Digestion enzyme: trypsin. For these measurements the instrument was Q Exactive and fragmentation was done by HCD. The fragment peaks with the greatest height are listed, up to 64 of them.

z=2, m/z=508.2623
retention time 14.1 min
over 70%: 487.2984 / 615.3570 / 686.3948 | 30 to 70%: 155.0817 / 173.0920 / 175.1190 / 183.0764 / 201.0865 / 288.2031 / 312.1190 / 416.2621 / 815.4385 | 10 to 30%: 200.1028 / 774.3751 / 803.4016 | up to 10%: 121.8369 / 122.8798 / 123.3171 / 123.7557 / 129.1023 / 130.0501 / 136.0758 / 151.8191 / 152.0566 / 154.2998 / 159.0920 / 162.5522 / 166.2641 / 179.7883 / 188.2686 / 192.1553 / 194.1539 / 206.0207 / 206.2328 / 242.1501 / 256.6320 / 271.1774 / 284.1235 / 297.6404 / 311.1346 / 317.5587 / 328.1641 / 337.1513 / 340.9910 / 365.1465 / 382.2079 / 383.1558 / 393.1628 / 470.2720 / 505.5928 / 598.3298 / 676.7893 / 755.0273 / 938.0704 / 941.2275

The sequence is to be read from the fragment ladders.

The neutral mass is 1014.510 Da for the 2+ precursor at m/z 508.2623.

Starting from water plus a proton (19.018), the y series reads from the C-terminus:
y1 175.1190: +156.1012 = R
y2 288.2031: +113.0841 = L/I
y3 416.2621: +128.0590 = Q
y4 487.2984: +71.0363 = A
y5 615.3570: +128.0586 = Q
y6 686.3948: +71.0378 = A
y7 815.4385: +129.0437 = E
Last y ion to MH+: 200.08 = possibly A + E, or C + P

The steps fix [200.08 Da]EAQAQLR, where a mass stands for residues that they leave open. L stands for leucine or isoleucine, which have the same mass.

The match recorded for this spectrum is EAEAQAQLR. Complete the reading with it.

The gap of 200.08 is EA, calculated 200.080.
Peptide mass: 1014.509 Da (calculated).

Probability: 99%
Ions assigned: 487.2984 y4 | 615.3570 y5 | 686.3948 y6 | 312.1190 b3-H2O | 183.0764 b2-H2O | 175.1190 y1 | 173.0920 a2 | 201.0865 b2 | 815.4385 y7 | 416.2621 y3 | 288.2031 y2 | 200.1028 internal AQ | 598.3298 y5-NH3 | 328.1641 internal QAQ | 470.2720 y4-NH3 | 383.1558 b4-H2O | 271.1774 y2-NH3 | 242.1501 internal QL